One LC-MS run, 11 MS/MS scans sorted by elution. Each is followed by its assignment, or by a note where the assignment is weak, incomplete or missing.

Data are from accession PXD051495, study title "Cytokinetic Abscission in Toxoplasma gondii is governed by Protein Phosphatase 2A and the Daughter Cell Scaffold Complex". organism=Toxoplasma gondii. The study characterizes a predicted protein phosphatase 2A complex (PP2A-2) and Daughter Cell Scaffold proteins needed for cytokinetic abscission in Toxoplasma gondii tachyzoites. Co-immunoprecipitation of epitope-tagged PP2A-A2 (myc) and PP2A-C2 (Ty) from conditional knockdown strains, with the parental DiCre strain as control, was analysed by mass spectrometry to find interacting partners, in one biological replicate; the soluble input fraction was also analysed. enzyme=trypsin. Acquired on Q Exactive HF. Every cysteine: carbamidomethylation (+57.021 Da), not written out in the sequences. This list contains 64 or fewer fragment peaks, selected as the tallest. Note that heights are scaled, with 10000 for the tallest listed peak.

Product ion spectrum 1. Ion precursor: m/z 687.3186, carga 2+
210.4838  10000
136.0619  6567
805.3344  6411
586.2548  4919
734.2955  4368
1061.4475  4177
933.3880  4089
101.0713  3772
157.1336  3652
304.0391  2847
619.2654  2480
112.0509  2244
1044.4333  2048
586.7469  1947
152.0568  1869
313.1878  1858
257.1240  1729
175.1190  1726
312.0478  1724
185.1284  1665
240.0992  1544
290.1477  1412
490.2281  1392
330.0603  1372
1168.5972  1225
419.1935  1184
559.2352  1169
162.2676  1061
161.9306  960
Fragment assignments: 175.12 -> y1 | 290.15 -> y2 | 419.19 -> y3 | 490.23 -> y4 | 619.27 -> y5 | 101.07 -> imm(Q)
Interpretation: NDQTKPAEAEDR
P(correct): 0.90
Other possibilities: none found
Backbone bonds with an ion: 5 of 11

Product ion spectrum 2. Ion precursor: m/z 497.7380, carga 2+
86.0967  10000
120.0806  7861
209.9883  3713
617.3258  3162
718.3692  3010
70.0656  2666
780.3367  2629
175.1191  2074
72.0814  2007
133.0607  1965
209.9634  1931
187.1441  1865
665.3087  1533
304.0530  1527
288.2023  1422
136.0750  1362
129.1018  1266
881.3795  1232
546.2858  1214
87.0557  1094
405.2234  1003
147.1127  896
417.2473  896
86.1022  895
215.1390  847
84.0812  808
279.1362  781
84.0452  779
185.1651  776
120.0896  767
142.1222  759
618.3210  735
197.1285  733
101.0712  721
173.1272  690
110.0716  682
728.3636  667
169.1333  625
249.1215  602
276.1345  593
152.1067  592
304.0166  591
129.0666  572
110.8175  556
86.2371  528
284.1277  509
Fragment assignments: no assignments
Interpretation: none found

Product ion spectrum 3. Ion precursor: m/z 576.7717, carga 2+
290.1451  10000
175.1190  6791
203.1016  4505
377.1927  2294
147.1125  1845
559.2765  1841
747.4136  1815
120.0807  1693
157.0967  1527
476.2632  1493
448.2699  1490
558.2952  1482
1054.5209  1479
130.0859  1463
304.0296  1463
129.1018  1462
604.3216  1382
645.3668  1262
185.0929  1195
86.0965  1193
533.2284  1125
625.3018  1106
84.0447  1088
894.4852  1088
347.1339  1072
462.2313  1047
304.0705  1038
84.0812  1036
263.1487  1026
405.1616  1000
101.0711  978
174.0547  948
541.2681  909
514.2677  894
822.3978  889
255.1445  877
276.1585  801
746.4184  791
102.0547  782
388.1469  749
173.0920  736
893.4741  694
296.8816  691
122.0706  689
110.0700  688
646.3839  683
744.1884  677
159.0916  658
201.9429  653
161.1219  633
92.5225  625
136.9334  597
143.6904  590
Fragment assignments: no assignments
Interpretation: unknown

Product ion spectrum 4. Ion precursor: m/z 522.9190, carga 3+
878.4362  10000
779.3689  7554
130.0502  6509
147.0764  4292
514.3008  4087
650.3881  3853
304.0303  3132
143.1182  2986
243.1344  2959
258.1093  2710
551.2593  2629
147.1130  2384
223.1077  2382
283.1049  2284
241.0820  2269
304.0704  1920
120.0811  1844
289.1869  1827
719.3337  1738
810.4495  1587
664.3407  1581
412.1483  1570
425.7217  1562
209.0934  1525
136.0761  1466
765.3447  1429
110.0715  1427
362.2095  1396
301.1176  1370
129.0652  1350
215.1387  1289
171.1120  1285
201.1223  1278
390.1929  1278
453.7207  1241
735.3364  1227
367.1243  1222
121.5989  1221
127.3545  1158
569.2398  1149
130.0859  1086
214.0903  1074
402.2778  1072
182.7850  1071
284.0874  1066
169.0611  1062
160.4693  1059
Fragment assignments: no assignments
Interpretation: no confident match

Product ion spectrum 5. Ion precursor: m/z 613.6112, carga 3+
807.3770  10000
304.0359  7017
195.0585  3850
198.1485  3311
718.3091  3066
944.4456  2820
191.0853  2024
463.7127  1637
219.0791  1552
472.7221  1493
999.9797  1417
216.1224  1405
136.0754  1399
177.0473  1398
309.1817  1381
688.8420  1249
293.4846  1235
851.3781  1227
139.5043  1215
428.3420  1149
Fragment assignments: 807.38 -> y7 | 944.45 -> y8 | 472.72 -> y8²⁺ | 688.84 -> y12²⁺ | 219.08 -> b2 | 463.71 -> y8-H2O²⁺ | 191.09 -> a2 | 136.08 -> imm(Y)
Interpretation: M(+15.99)AEDYGVLHPEGMAFR
P(correct): 0.90
Other possibilities: none found
Backbone bonds with an ion: 4 of 15

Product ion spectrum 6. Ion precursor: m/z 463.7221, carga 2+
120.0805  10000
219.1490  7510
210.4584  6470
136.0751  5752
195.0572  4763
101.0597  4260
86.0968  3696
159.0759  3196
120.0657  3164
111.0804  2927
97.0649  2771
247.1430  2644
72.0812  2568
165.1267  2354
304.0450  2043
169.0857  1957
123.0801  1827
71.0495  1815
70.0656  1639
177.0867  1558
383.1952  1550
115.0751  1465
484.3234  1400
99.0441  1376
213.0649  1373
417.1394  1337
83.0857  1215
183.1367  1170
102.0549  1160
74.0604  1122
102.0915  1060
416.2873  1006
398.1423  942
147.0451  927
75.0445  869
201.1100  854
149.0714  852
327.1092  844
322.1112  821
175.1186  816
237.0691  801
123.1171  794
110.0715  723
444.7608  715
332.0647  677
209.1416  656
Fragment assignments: no assignments
Interpretation: unknown

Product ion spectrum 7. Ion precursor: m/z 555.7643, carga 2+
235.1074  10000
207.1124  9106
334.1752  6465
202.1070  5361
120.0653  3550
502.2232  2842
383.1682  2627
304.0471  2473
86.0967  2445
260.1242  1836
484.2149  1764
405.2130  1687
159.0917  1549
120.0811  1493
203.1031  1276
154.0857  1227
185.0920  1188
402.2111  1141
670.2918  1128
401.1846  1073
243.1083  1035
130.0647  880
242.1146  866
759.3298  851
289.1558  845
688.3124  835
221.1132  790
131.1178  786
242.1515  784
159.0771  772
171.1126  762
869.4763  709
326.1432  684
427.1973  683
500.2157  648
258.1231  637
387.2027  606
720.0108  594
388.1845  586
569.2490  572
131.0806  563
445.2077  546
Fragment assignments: no assignments
Interpretation: none found

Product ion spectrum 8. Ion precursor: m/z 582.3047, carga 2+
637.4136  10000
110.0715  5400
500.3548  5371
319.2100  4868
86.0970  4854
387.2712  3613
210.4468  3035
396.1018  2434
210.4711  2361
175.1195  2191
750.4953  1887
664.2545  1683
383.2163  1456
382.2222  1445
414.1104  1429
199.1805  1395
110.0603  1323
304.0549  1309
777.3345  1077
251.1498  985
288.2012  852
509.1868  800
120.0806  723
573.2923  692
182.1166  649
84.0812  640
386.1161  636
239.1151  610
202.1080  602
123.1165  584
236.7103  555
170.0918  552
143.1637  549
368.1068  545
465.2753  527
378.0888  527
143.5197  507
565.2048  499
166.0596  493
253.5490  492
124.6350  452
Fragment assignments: no assignments
Interpretation: no reliable match

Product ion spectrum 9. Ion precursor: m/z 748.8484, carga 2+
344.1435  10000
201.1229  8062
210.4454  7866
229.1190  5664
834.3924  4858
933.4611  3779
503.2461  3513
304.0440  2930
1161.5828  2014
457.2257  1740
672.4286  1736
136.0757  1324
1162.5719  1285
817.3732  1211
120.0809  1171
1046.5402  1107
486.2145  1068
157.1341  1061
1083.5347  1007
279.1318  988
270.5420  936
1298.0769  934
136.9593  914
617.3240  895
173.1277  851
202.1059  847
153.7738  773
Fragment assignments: no assignments
Interpretation: unknown

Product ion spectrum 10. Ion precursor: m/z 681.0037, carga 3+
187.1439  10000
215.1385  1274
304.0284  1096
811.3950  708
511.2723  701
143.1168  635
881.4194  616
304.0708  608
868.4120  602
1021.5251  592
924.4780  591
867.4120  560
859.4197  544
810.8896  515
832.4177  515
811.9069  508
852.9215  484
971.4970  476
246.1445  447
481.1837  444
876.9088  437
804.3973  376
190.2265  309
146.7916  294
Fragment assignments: no assignments
Interpretation: unknown

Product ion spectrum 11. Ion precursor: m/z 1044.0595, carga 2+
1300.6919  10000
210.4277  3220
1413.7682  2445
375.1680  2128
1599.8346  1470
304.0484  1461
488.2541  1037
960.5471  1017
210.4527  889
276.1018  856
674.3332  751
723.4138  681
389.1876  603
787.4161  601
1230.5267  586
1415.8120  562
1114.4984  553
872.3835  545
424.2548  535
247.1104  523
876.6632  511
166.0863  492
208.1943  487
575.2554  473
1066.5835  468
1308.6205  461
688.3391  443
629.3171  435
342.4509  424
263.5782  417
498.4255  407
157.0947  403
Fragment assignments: 960.55 -> y8 | 1300.69 -> y12 | 1413.77 -> y13 | 1599.83 -> y14 | 247.11 -> b2 | 375.17 -> b3 | 488.25 -> b4 | 674.33 -> b5 | 787.42 -> b6 | 424.25 -> b4-CH4SO | 723.41 -> b6-CH4SO | 276.10 -> int. M(+15.99)Q
Interpretation: VM(+15.99)QLWLPAGDTLLEMVVR
P(correct): 0.90
Other possibilities: none found
Backbone bonds with an ion: 6 of 17